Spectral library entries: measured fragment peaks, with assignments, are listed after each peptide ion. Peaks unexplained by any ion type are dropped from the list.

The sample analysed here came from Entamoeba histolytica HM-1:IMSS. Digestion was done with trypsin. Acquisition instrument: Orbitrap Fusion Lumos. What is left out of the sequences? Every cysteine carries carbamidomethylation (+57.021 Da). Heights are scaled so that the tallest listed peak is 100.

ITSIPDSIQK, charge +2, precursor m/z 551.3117
m/z 129.102, Int. 24 <y(1)-H2O>
m/z 130.086, Int. 10 <y(1)-NH3>
m/z 147.113, Int. 18 <y(1)>
m/z 171.077, Int. 6 <int TS-H2O>
m/z 173.128, Int. 15 <int SI-CO>
m/z 187.144, Int. 41 <a(2)>
m/z 189.087, Int. 4 <int TS>
m/z 197.129, Int. 15 <b(2)-H2O>
m/z 201.124, Int. 5 <int SI>
m/z 213.088, Int. 4 <int PD>
m/z 215.139, Int. 26 <b(2)>
m/z 257.161, Int. 5 <y(2)-H2O>
m/z 258.145, Int. 9 <y(2)-NH3>
m/z 275.171, Int. 11 <y(2)>
m/z 282.109, Int. 3 <int PDS-H2O>
m/z 284.161, Int. 35 <b(3)-H2O>
m/z 300.119, Int. 7 <int PDS>
m/z 302.172, Int. 4 <b(3)>
m/z 344.188, Int. 9 <y(6)²⁺>
m/z 413.205, Int. 6 <int SIPD>
m/z 475.287, Int. 15 <y(4)>
m/z 541.262, Int. 10 <int PDSIQ>
m/z 590.313, Int. 4 <y(5)>
m/z 669.358, Int. 4 <y(6)-H2O>
m/z 687.367, Int. 100 <y(6)>
m/z 800.450, Int. 6 <y(7)>
m/z 887.482, Int. 32 <y(8)>
m/z 988.531, Int. 17 <y(9)>
Estimated confidence: secure, 99%